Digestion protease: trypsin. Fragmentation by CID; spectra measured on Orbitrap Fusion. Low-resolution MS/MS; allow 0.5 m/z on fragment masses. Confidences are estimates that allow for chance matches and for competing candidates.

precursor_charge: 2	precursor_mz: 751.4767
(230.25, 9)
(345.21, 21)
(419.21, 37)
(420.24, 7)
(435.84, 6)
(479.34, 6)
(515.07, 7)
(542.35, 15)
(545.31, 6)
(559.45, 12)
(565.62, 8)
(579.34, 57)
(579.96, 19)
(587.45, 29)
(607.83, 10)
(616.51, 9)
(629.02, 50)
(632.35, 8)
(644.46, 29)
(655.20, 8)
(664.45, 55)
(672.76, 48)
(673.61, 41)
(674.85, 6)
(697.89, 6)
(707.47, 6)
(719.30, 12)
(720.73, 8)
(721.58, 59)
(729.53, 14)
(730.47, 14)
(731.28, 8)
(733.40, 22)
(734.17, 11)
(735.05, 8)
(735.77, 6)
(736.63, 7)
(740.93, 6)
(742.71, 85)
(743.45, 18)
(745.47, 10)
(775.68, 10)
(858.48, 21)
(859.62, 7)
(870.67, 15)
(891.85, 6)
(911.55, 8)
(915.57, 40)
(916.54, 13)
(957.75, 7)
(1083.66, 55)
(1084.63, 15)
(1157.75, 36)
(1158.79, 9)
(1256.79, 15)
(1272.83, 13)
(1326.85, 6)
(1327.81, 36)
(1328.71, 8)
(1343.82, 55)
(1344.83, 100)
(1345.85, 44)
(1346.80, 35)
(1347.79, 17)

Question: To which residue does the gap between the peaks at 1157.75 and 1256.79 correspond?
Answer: The two peaks differ by 99.04; this matches valine (V), residue mass 99.07.

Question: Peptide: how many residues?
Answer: The peptide has 10 residues.

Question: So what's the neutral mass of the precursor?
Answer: 1500.939 Da, i.e. (m/z − 1.00728) × 2.

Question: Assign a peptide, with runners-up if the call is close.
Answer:
1) [TMT6plex]-K[TMT6plex]GLLSAEVAR (prob. 0.99)

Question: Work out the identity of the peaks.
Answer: 742.71 [p-H2O 2+], 579.34 [b7 2+], 664.45 [b9 2+], 629.02 [b8 2+], 915.57 [y9], 1157.75 [b7], 1327.81 [b9], 587.45 [b1], 644.46 [b2], 858.48 [y8], 345.21 [y3], 743.45 [p-NH3 2+], 1256.79 [b8], 870.67 [b4], 729.53 [a3], 916.54 [y9 isotope], 559.45 [a1], 745.47 [y7], 1158.79 [b7 isotope], 616.51 [a2], 632.35 [y6], 1328.71 [b9 isotope], 859.62 [y8 isotope], 957.75 [b5], 545.31 [y5], 479.34 [b5 2+]

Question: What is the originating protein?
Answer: Plectin (PLEC, Q15149), residues 3849 to 3858.

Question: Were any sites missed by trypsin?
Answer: 1; cleavage was missed after K1.

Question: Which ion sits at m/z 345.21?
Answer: m/z 345.21 represents y3, namely the last 3 residues (VAR), charge 1+.